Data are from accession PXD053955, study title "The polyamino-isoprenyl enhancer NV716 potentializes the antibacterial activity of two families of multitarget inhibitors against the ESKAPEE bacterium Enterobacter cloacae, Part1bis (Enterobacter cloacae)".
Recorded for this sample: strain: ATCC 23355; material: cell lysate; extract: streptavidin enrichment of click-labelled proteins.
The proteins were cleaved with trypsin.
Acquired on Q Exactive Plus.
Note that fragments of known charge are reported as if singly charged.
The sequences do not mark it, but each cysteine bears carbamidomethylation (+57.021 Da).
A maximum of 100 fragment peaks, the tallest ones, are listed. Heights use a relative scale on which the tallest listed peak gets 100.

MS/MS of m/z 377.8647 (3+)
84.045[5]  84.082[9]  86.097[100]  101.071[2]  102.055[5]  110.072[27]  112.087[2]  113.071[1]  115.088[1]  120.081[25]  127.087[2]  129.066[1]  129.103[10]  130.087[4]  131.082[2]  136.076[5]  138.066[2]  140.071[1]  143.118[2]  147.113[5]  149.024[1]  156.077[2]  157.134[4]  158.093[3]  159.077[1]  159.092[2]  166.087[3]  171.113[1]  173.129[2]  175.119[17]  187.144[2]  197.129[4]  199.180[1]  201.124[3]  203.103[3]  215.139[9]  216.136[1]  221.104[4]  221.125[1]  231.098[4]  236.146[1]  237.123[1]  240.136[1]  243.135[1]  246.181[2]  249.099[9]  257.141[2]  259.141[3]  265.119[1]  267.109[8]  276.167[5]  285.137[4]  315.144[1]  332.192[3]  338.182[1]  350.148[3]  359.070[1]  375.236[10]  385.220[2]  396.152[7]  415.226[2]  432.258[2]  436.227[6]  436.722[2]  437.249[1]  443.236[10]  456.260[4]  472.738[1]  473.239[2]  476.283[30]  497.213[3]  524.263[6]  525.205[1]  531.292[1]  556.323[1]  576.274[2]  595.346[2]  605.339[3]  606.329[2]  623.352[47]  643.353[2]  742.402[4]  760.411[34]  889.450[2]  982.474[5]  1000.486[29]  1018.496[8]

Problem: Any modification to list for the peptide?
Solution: None to report.

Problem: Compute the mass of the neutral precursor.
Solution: 1130.572 Da [(m/z − 1.00728) × 3].

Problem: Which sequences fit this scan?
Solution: LEEHFTVTR (99%)

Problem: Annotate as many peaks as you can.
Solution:
ion	m/z
imm(E-H2O)	84.045
imm(L/I)	86.097
imm(E)	102.055
imm(H)	110.072
imm(R-NH3)	112.087
imm(F)	120.081
y1-NH3	158.093
TV-CO internal	173.129
y1	175.119
TV internal	201.124
a2	215.139
b2	243.135
EH-H2O internal	249.099
HF-CO internal	257.141
y2-NH3	259.141
EH internal	267.109
y2	276.167
HF internal	285.137
y3	375.236
EEH internal	396.152
y7-H2O++	436.227
y7-NH3++	436.722
y4	476.283
y5-H2O	605.339
y5-NH3	606.329
y5	623.352
y6-H2O	742.402
y6	760.411
y7	889.450
y8-H2O	1000.486
y8	1018.496

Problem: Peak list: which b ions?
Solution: b2.